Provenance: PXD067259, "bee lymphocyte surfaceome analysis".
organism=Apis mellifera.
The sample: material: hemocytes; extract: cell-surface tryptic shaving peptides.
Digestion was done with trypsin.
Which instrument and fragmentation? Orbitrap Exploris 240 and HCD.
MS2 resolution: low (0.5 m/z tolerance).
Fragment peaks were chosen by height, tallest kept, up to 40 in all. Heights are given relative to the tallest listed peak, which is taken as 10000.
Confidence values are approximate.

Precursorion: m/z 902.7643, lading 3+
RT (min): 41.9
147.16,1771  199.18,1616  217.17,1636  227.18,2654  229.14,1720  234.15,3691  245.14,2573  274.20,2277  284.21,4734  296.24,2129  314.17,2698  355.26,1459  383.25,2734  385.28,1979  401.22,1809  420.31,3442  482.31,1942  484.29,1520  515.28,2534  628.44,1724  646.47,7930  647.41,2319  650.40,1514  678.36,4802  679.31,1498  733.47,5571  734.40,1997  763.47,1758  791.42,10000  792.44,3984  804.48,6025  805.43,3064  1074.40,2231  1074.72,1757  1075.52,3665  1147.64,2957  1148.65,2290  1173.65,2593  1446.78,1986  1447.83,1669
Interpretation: YVDHYLPADVTDGIDEVASPESVSK 99%
Modified residues: none
Calculated mass: 2705.2708 Da
Explained intensity: 68%
Bond coverage: 12 of 24
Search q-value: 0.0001
From protein: Uncharacterized protein LOC409465 (LOC409465, A0A7M7MNW1)
Protein positions: 154-178
Residues the ladder does not order: Y1-H4, P7-V10, T11-G13, D15-V17, P20-E21, S22-V23
Peaks accounted for:
mz,ion
791.42,b6
646.47,y6
804.48,y8
733.47,y7
678.36,b5
792.44,b6 isotope
234.15,y2
420.31,y4
805.43,y8 isotope
1147.64,y11
1173.65,b10
245.14,b2-H2O
515.28,b4
647.41,y6 isotope
1148.65,y11 isotope
734.40,y7 isotope
1446.78,b13
147.16,y1
763.47,a6
628.44,y6-H2O
1447.83,b13 isotope
217.17,y2-NH3
650.40,a5 or y13-H2O++
679.31,b5 isotope